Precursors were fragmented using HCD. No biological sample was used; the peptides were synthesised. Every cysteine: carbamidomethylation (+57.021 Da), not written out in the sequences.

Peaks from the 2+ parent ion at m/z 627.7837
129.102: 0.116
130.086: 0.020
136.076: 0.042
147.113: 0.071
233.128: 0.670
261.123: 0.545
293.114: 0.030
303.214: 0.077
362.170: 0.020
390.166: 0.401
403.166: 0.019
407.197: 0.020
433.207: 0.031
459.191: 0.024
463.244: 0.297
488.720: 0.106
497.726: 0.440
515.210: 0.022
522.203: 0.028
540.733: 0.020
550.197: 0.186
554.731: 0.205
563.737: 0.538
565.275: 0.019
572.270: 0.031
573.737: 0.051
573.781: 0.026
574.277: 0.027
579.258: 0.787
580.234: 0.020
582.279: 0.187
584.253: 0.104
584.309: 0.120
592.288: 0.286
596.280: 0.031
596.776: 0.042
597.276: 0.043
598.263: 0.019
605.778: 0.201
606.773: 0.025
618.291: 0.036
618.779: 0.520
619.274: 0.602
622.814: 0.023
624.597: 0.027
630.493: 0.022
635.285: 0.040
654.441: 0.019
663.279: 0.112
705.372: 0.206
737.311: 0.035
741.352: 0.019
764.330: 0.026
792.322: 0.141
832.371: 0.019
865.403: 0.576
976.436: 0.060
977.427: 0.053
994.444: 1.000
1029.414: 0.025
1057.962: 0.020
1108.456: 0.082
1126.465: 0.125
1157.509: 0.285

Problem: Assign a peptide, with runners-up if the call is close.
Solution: PYECLECRK
Match confidence: high, 99%

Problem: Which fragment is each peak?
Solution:
| m/z | ion |
|---|---|
| 147.113 | y1 |
| 303.214 | y2 |
| 463.244 | y3 |
| 592.288 | y4 |
| 705.372 | y5 |
| 865.403 | y6 |
| 433.207 | y6++ |
| 994.444 | y7 |
| 497.726 | y7++ |
| 1157.509 | y8 |
| 579.258 | y8++ |
| 261.123 | b2 |
| 390.166 | b3 |
| 550.197 | b4 |
| 663.279 | b5 |
| 792.322 | b6 |
| 1108.456 | b8 |
| 554.731 | b8++ |
| 129.102 | y1-H2O |
| 130.086 | y1-NH3 |
| 574.277 | y4-H2O |
| 976.436 | y7-H2O |
| 977.427 | y7-NH3 |
| 488.720 | y7-H2O++ |
| 233.128 | a2 |
| 362.170 | a3 |
| 522.203 | a4 |
| 635.285 | a5 |
| 764.330 | a6 |
| 618.779 | prec-H2O++ |
| 619.274 | prec-NH3++ |
| 293.114 | internal YE |
| 403.166 | internal ECL |
| 136.076 | imm(Y) |

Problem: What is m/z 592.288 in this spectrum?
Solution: m/z 592.288 is assigned as y4, that is, the last 4 residues (ECRK), charge 1+.

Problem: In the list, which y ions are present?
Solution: y1, y2, y3, y4, y5, y6, y7 and y8.